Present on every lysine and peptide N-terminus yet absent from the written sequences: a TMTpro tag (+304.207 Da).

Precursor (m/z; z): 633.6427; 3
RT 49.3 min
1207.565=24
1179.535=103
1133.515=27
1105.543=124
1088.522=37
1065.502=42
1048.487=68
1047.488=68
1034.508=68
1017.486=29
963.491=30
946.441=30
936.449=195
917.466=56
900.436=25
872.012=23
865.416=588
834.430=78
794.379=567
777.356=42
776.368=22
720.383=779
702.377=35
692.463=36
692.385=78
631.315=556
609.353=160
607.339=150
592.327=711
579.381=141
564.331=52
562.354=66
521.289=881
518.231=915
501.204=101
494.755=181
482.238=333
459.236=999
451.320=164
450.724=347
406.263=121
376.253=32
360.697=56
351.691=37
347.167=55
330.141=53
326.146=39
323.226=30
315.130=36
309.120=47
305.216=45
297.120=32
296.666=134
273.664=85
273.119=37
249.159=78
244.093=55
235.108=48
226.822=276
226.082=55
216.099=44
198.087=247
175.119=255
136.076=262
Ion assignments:
y(1) +R	175.12
y(3) +GD	347.17
y(5) +GN	518.23
y(6) +I	631.32
y(7) +Y	794.38
y(8) +A	865.42
y(9) +A	936.45
y(10) +T[Formyl]	1065.50
y(11) +N	1179.54
b(1) +T	406.26
b(2) +D	521.29
b(3) +A	592.33
b(4) +Q	720.38
b(5) +N	834.43
b(7) +T[Formyl]A	1034.51
b(8) +A	1105.54
y(2)-NH3	273.12
y(3)-NH3	330.14
y(5)-NH3	501.20
y(7)-H2O	776.37
y(7)-NH3	777.36
y(10)-H2O	1047.49
b(4)-H2O	702.38
b(6)-NH3	946.44
b(7)-NH3	1017.49
b(8)-NH3	1088.52
a(3)	564.33
a(4)	692.39
int NT[Formyl]-CO	216.10
int NT[Formyl]-H2O	226.08
int AY	235.11
int NT[Formyl]	244.09
int DAQ	315.13
imm(Y)	136.08
whole tag	305.22
y(10)-H2O isotope	1048.49
Rank 1: TDAQNT[Formyl]AAYIGNGDR (very likely)
Elemental formula: C72[13C]7H124N22[15N]2O30; Precursor mass error: -1.5 ppm; Share of listed intensity explained: 65%; Bond coverage: 12 of 14; Order taken from the database: G11-N12, G13-D14

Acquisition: Protease for the digest: trypsin. The experiment used Orbitrap Fusion Lumos as its mass spectrometer.